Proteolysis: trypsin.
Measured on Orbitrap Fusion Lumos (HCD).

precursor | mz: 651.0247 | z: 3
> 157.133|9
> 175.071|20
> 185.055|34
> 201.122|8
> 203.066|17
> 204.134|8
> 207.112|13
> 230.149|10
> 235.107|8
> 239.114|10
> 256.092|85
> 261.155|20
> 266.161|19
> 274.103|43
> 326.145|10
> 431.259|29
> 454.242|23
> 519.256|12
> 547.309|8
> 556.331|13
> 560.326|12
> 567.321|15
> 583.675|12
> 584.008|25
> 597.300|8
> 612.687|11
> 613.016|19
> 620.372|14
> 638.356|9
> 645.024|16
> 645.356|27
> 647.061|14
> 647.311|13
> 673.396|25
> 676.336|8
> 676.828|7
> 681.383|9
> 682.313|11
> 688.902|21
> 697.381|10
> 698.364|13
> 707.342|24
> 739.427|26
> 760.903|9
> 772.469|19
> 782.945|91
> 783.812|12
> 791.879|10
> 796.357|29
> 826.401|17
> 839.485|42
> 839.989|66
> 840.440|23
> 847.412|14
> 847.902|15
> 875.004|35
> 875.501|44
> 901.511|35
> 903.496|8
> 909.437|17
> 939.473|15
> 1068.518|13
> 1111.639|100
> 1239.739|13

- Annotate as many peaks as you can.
  175.07 [a2], 185.06 [b2-H2O], 201.12 [internal LS], 203.07 [b2], 204.13 [y2], 239.11 [internal TH], 256.09 [b3-H2O], 261.16 [y3], 266.16 [internal HK], 274.10 [b3], 326.15 [internal STH], 431.26 [y5], 454.24 [internal STHK], 556.33 [y10 2+], 583.68 [y16 3+], 620.37 [y11 2+], 645.02 [precursor-H2O 3+], 645.36 [precursor-NH3 3+], 673.40 [y6], 688.90 [y12 2+], 739.43 [y13 2+], 760.90 [b13 2+], 772.47 [y7], 782.95 [y14 2+], 839.49 [y15 2+], 839.99 [y15 2+ isotope], 875.00 [y16 2+], 875.50 [y16 2+ isotope], 901.51 [y8], 1111.64 [y10], 1239.74 [y11]

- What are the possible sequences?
  * DSALSTHKPIEVK[+114.0429]GLGGK	98%